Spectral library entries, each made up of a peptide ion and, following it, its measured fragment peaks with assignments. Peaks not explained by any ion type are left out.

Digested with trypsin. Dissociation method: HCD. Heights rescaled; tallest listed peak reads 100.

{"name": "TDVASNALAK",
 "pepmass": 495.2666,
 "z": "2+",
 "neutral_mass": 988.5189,
 "mz_array": [674.382, 217.081, 773.451, 218.149, 603.345, 189.087, 129.102, 147.112, 316.149, 888.473, 344.154, 273.119, 143.118, 171.112, 200.139, 656.370, 516.312, 331.233, 159.076, 402.269, 130.086, 288.153, 201.123, 298.140],
 "intensity_array": [100, 85, 62, 59, 47, 34, 25, 24, 18, 14, 13, 12, 11, 11, 11, 9, 8, 7, 7, 6, 6, 6, 5, 5],
 "label": ["y7", "b2", "y8", "y2", "y6", "a2", "y1-H2O", "y1", "b3", "y9", "int(ASNA)", "int(ASN)", "int(VA-CO)", "int(VA)", "y2-H2O", "y7-H2O", "y5", "y3", "int(AS)", "y4", "y1-NH3", "a3", "y2-NH3", "b3-H2O"]}
Reliability: 0.99

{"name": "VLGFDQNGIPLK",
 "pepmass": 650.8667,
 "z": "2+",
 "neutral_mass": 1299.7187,
 "mz_array": [185.164, 357.250, 129.102, 1088.567, 120.081, 147.113, 213.159, 884.477, 130.086, 183.149, 211.143, 171.112, 143.118, 270.181, 260.196, 752.421, 1031.547, 244.094],
 "intensity_array": [100, 87, 73, 64, 60, 44, 34, 23, 17, 15, 14, 13, 13, 13, 12, 7, 6, 5],
 "label": ["a2", "y3", "y1-H2O", "y10", "F immonium", "y1", "b2", "y8", "y1-NH3", "int(IP-CO)", "int(IP)", "int(LG)", "int(LG-CO)", "b3", "y2", "y7-NH3", "y9", "int(DQ)"]}
Reliability: 0.99

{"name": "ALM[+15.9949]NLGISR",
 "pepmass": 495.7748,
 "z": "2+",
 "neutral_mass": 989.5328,
 "mz_array": [432.256, 659.384, 157.134, 806.419, 742.422, 185.128, 545.343, 262.151, 262.085, 175.119, 332.163, 375.233, 371.713, 463.773, 403.712, 375.170, 460.256, 446.205, 395.199, 268.165, 642.351, 789.396, 559.291, 428.256, 429.180, 531.292, 487.256, 245.123],
 "intensity_array": [100, 81, 72, 54, 50, 31, 27, 22, 16, 12, 12, 10, 10, 9, 9, 9, 8, 7, 4, 4, 4, 4, 4, 3, 3, 3, 3, 2],
 "label": ["y4", "y6", "a2", "y7", "y7-CH4SO", "b2", "y5", "y2", "int(M[+15.9949]N)", "y1", "b3", "y3", "y7-CH4SO(2+)", "parent-CH4SO(2+)", "y7(2+)", "int(LM[+15.9949]N)", "y8(2+)", "b4", "y7-NH3(2+)", "b3-CH4SO", "y6-NH3", "y7-NH3", "b5", "y8-CH4SO(2+)", "b4-NH3", "a5", "parent-NH3(2+)", "y2-NH3"]}
Reliability: 0.99